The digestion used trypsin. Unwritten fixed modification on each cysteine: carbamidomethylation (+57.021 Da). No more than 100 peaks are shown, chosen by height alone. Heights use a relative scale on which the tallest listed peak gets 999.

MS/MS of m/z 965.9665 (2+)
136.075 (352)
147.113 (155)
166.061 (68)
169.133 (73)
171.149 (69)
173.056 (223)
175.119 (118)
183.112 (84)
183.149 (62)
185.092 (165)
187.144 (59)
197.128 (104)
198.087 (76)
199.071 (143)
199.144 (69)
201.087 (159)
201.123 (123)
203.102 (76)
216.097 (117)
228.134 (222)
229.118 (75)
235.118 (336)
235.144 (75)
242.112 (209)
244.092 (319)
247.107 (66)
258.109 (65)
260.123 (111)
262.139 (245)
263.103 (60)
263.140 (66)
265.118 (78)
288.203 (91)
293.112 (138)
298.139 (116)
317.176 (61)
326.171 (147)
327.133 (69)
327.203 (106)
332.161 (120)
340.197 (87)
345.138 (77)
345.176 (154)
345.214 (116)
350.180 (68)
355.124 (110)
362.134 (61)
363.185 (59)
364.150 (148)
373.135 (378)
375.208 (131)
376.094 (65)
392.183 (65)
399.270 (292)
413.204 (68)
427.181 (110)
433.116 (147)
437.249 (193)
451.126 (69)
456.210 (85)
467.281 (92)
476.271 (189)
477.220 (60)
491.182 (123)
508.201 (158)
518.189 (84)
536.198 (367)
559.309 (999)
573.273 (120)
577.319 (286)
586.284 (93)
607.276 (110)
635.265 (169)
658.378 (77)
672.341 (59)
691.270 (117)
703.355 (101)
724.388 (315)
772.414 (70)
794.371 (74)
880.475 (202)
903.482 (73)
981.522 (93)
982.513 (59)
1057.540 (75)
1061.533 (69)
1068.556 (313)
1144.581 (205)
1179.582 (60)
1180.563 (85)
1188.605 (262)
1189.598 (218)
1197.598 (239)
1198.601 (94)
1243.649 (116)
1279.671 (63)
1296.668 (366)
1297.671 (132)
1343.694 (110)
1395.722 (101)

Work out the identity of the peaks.
mz,ion
147.113,y1 +K
262.139,y2 +D
476.271,y4 +TI
577.319,y5 +T
724.388,y6 +F
880.475,y8 +GV
981.522,y9 +T
1068.556,y10 +S
1197.598,y11 +E
1296.668,y12 +V
1395.722,y13 +V
173.056,b2 +DG
244.092,b3 +A
373.135,b4 +E
536.198,b5 +Y
635.265,b6 +V
559.309,y5-H2O
1179.582,y11-H2O
1180.563,y11-NH3
355.124,b4-H2O
518.189,b5-H2O
216.097,a3
345.138,a4
508.201,a5
171.149,int. VV-CO
185.092,int. TT-H2O
199.144,int. VV
201.087,int. AE
201.123,int. VE-CO
203.102,int. TT
229.118,int. VE
235.144,int. YV-CO
258.109,int. GAE
263.140,int. YV
265.118,int. EY-CO
293.112,int. EY
345.176,int. STGV
364.150,int. AEY
392.183,int. EYV
136.075,imm(Y)
1198.601,y11 iso1
1297.671,y12 iso1

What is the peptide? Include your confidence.
DGAEYVVESTGVFTTIDK
Certainty: very strong

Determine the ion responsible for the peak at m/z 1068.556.
The peak at m/z 1068.556 comes from y10, that is, the last 10 residues (STGVFTTIDK), charge 1+.